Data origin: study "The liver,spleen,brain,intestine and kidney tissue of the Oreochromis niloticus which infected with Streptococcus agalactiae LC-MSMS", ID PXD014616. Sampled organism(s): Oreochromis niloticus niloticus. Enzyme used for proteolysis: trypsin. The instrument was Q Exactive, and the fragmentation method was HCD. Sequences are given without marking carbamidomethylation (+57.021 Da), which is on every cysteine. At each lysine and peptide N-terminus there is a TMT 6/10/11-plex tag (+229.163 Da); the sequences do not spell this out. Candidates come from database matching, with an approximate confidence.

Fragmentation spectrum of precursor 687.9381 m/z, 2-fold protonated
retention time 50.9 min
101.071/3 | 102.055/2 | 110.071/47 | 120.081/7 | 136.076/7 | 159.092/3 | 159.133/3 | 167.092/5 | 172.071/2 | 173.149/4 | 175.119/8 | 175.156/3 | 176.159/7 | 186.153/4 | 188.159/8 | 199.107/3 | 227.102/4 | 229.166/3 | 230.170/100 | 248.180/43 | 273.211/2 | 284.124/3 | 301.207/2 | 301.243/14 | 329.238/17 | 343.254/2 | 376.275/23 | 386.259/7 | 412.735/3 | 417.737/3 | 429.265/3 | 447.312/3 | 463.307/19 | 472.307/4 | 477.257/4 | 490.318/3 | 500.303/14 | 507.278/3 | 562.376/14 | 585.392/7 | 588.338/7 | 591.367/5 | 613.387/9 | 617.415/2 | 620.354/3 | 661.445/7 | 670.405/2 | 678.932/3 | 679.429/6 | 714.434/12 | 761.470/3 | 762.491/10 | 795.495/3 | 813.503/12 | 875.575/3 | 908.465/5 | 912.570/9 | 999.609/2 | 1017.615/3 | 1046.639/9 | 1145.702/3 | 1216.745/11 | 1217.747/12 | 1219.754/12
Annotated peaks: {"230.170": "intact tag", "301.243": "a1", "329.238": "b1", "376.275": "y1", "386.259": "b2", "463.307": "y2", "472.307": "a3", "500.303": "b3", "562.376": "y3", "585.392": "a4", "613.387": "b4", "661.445": "y4", "678.932": "precursor-H2O²⁺", "679.429": "precursor-NH3²⁺", "714.434": "b5", "762.491": "y5", "795.495": "b6-H2O", "813.503": "b6", "875.575": "y6", "912.570": "b7", "999.609": "b8", "1046.639": "y8"}
Best hit: VGNLTVVSK - 0.99
Elemental formula: C56[13C]8H113N13[15N]2O17; Precursor error: -2.3 ppm; Bonds covered: 8 of 8; Taxon: Oreochromis niloticus; Residues whose order the peaks leave open: none